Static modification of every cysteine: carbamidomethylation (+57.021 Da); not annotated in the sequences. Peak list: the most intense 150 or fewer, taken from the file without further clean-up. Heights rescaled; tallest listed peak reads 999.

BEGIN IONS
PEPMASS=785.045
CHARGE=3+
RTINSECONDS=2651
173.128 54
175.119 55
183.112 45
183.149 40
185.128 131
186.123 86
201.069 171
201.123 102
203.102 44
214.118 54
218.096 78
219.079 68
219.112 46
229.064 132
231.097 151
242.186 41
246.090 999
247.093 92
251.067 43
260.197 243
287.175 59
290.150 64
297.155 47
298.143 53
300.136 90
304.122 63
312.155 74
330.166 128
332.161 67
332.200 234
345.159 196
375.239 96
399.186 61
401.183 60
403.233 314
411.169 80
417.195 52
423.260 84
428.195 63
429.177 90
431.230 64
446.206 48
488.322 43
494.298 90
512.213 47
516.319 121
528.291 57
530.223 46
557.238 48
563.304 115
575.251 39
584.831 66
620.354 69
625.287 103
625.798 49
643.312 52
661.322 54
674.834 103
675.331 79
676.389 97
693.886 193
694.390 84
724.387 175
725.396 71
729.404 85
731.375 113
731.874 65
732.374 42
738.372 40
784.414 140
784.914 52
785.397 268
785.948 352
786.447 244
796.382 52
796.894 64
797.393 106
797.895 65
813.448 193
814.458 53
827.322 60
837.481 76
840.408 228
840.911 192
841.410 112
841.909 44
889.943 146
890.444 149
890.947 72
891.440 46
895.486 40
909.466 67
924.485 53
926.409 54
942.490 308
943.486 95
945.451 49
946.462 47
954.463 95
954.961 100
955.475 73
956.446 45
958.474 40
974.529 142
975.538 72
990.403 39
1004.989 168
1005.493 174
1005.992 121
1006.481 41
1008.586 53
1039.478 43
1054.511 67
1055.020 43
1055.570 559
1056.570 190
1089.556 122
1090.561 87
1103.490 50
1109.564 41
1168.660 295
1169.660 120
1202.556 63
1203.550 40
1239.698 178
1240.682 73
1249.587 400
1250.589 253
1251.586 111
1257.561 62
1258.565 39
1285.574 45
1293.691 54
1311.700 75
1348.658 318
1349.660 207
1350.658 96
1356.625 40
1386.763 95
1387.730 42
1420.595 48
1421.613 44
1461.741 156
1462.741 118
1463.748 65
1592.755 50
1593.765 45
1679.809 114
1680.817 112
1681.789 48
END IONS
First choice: MNVTEVSMLVCDHITEAYLK (prob. 99%)
Monoisotopic mass: 2352.1164 Da
Matched intensity: 52%
Backbone bonds with an ion: 15 of 19
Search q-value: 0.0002
Neutral mass: 2352.113 Da
Fragment annotation:
m/z 173.128: internal VT-CO
m/z 183.112: internal VT-H2O
m/z 186.123: internal NV-CO
m/z 201.069: internal SM-H2O
m/z 201.123: internal VT
m/z 203.102: internal TE-CO
m/z 214.118: internal NV
m/z 218.096: a2
m/z 219.079: internal SM
m/z 229.064: b2-NH3
m/z 231.097: internal TE
m/z 242.186: y2-H2O
m/z 246.090: b2
m/z 247.093: b2 13C
m/z 260.197: y2
m/z 312.155: internal VTE-H2O
m/z 330.166: internal VTE
m/z 332.161: internal SML
m/z 345.159: b3
m/z 417.195: internal TEVS
m/z 423.260: y3
m/z 428.195: b4-H2O
m/z 429.177: b4-NH3
m/z 431.230: internal VSML
m/z 446.206: b4
m/z 494.298: y4
m/z 557.238: b5-H2O
m/z 575.251: b5
m/z 674.834: y11 2+
m/z 675.331: y11 2+ 13C
m/z 724.387: y6
m/z 725.396: y6 13C
m/z 731.375: y12 2+
m/z 731.874: y12 2+ 13C
m/z 732.374: y12 2+ 13C2
m/z 796.894: y13 2+
m/z 797.393: y13 2+ 13C
m/z 797.895: y13 2+ 13C2
m/z 840.408: y14 2+
m/z 840.911: y14 2+ 13C
m/z 841.410: y14 2+ 13C2
m/z 841.909: y14 2+ 13C3
m/z 889.943: y15 2+
m/z 890.444: y15 2+ 13C
m/z 890.947: y15 2+ 13C2
m/z 945.451: y16-H2O 2+
m/z 954.463: y16 2+
m/z 954.961: y16 2+ 13C
m/z 974.529: y8
m/z 975.538: y8 13C
m/z 1004.989: y17 2+
m/z 1005.493: y17 2+ 13C
m/z 1005.992: y17 2+ 13C2
m/z 1089.556: y9
m/z 1090.561: y9 13C
m/z 1249.587: y10
m/z 1250.589: y10 13C
m/z 1251.586: y10 13C2
m/z 1348.658: y11
m/z 1349.660: y11 13C
m/z 1350.658: y11 13C2
m/z 1461.741: y12
m/z 1462.741: y12 13C
m/z 1463.748: y12 13C2
m/z 1679.809: y14
m/z 1680.817: y14 13C

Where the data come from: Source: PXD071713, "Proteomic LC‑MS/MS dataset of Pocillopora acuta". Organism: Pocillopora acuta. Sample conditions: material: whole larvae (pool of 10); time: planula larva. Cleaved with trypsin. Fragmentation: HCD; instrument: Q Exactive HF.